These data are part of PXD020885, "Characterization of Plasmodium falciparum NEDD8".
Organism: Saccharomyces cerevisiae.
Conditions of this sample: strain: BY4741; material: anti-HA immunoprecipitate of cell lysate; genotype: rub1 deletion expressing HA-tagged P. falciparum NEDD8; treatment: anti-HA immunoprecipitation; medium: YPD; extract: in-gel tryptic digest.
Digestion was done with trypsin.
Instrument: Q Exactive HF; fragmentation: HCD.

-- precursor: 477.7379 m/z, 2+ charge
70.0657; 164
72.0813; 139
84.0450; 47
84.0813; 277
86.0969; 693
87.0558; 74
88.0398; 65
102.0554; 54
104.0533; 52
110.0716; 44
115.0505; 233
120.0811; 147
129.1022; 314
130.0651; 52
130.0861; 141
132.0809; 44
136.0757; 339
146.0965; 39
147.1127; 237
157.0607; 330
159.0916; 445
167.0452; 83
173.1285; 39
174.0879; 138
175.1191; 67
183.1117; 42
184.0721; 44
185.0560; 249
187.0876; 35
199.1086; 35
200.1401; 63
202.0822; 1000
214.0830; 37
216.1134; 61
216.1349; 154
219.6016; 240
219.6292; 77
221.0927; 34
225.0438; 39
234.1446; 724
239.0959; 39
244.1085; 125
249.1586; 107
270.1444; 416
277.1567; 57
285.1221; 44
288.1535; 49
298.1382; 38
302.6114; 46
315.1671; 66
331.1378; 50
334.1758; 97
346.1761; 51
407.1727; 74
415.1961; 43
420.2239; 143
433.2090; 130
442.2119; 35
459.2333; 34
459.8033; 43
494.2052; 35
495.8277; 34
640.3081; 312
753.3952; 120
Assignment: SNLYGWSK
Match confidence: very high, 99%
Other candidates: n/a
Modifications: none
Calculated monoisotopic mass: 953.4607 Da
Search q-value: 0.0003
Protein match: F-box protein DAS1 (DAS1, P47005)
Residues: 629-636
Neutral mass: 953.461 Da
Order not fixed by the main ion series: S1-N2, Y4-G5
Marked peaks:
  84.0813 imm K-NH3
  86.0969 imm L/I
  87.0558 imm N
  129.1022 y1-H2O+
  130.0861 y1-NH3+
  136.0757 imm Y
  147.1127 y1+
  159.0916 imm W
  174.0879 a2+
  184.0721 b2-H2O+
  185.0560 b2-NH3+
  202.0822 b2+
  216.1134 internal GW-CO
  216.1349 y2-H2O+
  221.0927 internal YG
  234.1446 y2+
  244.1085 internal GW
  249.1586 internal LY-CO
  277.1567 internal LY
  298.1382 b3-NH3+
  315.1671 b3+
  331.1378 internal GWS
  334.1758 internal LYG
  407.1727 internal YGW
  420.2239 y3+
  459.2333 y4-H2O+
  494.2052 internal YGWS
  640.3081 y5+
  753.3952 y6+